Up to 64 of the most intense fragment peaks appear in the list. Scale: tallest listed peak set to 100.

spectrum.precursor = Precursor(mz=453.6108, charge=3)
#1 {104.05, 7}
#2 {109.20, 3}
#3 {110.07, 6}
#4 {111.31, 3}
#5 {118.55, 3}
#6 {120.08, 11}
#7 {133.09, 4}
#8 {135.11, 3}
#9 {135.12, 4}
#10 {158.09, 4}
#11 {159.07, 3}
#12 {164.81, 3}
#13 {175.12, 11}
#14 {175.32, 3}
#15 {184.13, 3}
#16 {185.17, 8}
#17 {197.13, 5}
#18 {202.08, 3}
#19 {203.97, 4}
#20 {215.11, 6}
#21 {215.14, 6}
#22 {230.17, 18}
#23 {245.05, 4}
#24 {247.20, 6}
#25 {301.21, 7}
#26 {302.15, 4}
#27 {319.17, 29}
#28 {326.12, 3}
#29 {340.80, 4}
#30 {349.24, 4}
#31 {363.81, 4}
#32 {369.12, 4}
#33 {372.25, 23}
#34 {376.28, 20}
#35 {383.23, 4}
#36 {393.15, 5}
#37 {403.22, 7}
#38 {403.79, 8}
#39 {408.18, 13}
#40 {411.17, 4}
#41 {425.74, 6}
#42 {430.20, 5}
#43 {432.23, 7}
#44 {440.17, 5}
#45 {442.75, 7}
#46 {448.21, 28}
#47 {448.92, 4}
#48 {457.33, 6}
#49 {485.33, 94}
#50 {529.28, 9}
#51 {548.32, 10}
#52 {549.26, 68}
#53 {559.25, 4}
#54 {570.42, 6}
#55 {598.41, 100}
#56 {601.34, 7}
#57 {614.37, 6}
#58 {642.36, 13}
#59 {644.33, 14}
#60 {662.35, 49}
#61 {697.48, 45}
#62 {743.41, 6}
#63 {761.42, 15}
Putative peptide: [+229.1629]-AALIVLTESGR (almost certain)
Modified residues: a TMT 6/10/11-plex tag on the N-terminus; Elemental formula: C57[13C]4H108N15[15N]O18; Precursor error: -1.9 ppm; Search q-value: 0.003; Organism: Mus musculus; Order not fixed by the main ion series: S9-G10
Fragment ions:
#1 {104.05, 7} unknown
#2 {109.20, 3} unknown
#3 {110.07, 6} unknown
#4 {111.31, 3} unknown
#5 {118.55, 3} unknown
#6 {120.08, 11} unknown
#7 {133.09, 4} unknown
#8 {135.11, 3} unknown
#9 {135.12, 4} unknown
#10 {158.09, 4} y1-NH3
#11 {159.07, 3} unknown
#12 {164.81, 3} unknown
#13 {175.12, 11} y1
#14 {175.32, 3} unknown
#15 {184.13, 3} unknown
#16 {185.17, 8} unknown
#17 {197.13, 5} int. LT-H2O
#18 {202.08, 3} unknown
#19 {203.97, 4} unknown
#20 {215.11, 6} y2-NH3
#21 {215.14, 6} int. LT
#22 {230.17, 18} intact tag
#23 {245.05, 4} unknown
#24 {247.20, 6} unknown
#25 {301.21, 7} b1
#26 {302.15, 4} y3-NH3
#27 {319.17, 29} y3
#28 {326.12, 3} unknown
#29 {340.80, 4} unknown
#30 {349.24, 4} unknown
#31 {363.81, 4} unknown
#32 {369.12, 4} unknown
#33 {372.25, 23} b2
#34 {376.28, 20} unknown
#35 {383.23, 4} unknown
#36 {393.15, 5} unknown
#37 {403.22, 7} unknown
#38 {403.79, 8} unknown
#39 {408.18, 13} unknown
#40 {411.17, 4} unknown
#41 {425.74, 6} unknown
#42 {430.20, 5} unknown
#43 {432.23, 7} unknown
#44 {440.17, 5} unknown
#45 {442.75, 7} unknown
#46 {448.21, 28} y4
#47 {448.92, 4} unknown
#48 {457.33, 6} a3
#49 {485.33, 94} b3
#50 {529.28, 9} unknown
#51 {548.32, 10} unknown
#52 {549.26, 68} y5
#53 {559.25, 4} unknown
#54 {570.42, 6} a4
#55 {598.41, 100} b4
#56 {601.34, 7} unknown
#57 {614.37, 6} unknown
#58 {642.36, 13} unknown
#59 {644.33, 14} y6-H2O
#60 {662.35, 49} y6
#61 {697.48, 45} b5
#62 {743.41, 6} y7-H2O
#63 {761.42, 15} y7

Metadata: Species of origin: Mus musculus. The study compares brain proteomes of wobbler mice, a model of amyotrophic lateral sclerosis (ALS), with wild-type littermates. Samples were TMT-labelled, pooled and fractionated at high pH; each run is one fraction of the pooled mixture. Brain proteins digested, TMT-labelled, pooled, high-pH reversed-phase fractionated; LC-MS/MS on Q Exactive. Recorded for this sample: material: brain; tmt mix: wobbler and wild type; fraction: 5. Enzyme: trypsin. Acquisition was done on Q Exactive.